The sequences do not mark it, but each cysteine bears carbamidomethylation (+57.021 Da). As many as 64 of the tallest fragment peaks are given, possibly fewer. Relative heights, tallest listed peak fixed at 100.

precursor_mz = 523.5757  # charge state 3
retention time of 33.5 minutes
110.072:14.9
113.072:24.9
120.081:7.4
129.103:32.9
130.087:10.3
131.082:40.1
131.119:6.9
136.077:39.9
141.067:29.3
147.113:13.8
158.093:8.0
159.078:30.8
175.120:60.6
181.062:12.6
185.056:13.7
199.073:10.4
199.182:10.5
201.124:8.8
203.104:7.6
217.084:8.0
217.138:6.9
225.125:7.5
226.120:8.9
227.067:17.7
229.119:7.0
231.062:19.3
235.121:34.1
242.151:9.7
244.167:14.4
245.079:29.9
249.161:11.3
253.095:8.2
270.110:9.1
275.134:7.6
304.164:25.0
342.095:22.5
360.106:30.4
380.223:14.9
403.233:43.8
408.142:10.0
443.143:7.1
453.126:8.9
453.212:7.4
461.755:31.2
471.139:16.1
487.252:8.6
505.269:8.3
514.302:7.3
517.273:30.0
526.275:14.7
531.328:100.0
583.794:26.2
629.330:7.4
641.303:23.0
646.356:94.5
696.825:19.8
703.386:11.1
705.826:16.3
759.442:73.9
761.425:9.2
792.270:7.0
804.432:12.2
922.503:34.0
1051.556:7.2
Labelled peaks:
175.120,y1
304.164,y2
403.233,y3
531.328,y4
646.356,y5
759.442,y6
380.223,y6++
922.503,y7
461.755,y7++
1051.556,y8
526.275,y8++
583.794,y9++
641.303,y10++
705.826,y11++
159.078,b2
158.093,y1-NH3
514.302,y4-NH3
629.330,y5-NH3
517.273,y8-H2O++
696.825,y11-H2O++
141.067,b2-H2O
270.110,b3-H2O
792.270,b7-H2O
131.082,a2
201.124,internal LD-CO
217.084,internal ED-CO
227.067,internal ED-H2O
229.119,internal LD
231.062,internal DD
245.079,internal ED
342.095,internal EDD-H2O
360.106,internal EDD
408.142,internal DEY
136.077,Y immonium
Assignment: GTEDDEYLDKVER
Confidence: 0.99
Other possibilities: -
Mods: none; Molecular formula: C65H101N17O28; Monoisotopic mass: 1567.7002 Da; Intensity explained: 72%; Protein's organism: Homo sapiens; Stretches of unproven order: G1-T2

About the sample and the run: The sample analysed here came from Homo sapiens. For these spectra the fragmentation method was HCD.